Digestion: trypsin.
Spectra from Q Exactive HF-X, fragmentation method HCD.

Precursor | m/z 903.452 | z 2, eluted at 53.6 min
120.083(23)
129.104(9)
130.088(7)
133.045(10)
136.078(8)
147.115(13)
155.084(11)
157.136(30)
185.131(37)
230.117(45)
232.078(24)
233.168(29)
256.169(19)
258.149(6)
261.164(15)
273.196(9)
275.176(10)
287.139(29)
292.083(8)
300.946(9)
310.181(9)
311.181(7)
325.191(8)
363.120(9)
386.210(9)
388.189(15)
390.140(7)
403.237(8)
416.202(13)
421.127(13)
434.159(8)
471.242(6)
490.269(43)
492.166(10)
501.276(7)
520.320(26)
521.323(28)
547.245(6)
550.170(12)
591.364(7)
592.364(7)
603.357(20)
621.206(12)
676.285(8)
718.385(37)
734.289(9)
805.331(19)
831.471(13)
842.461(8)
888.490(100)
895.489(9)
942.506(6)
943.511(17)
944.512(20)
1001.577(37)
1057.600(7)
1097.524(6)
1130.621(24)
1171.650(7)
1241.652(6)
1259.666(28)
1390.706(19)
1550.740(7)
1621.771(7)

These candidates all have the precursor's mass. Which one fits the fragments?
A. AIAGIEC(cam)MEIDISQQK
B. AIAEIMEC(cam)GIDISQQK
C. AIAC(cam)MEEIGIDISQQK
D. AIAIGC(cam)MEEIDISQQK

C; AIAC(cam)MEEIGIDISQQK. Ion matches (b and y): 11 for A, 12 for B, 20 for C and 11 for D.

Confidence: confident, 99%
Peak assignments:
y8 888.490
y4 490.269
y9 1001.577
b2 185.131
y6 718.385
a2 157.136
y11 1259.666
y10 1130.621
int. AC(cam) 232.078
y5 603.357
b3 256.169
b7 805.331
y12 1390.706
int. C(cam)ME 421.127
b4 416.202
y7 831.471
y1 147.115
int. C(cam)MEE 550.170
imm(C(cam)) 133.045
y2 275.176
int. AC(cam)ME 492.166
y3-NH3 386.210
y1-H2O 129.104
int. AC(cam)M 363.120
y3 403.237
b6 676.285
int. C(cam)M 292.083
y13 1550.740
int. MEE 390.140
y14 1621.771
y1-NH3 130.088
b5 547.245
y11-H2O 1241.652
y2-NH3 258.149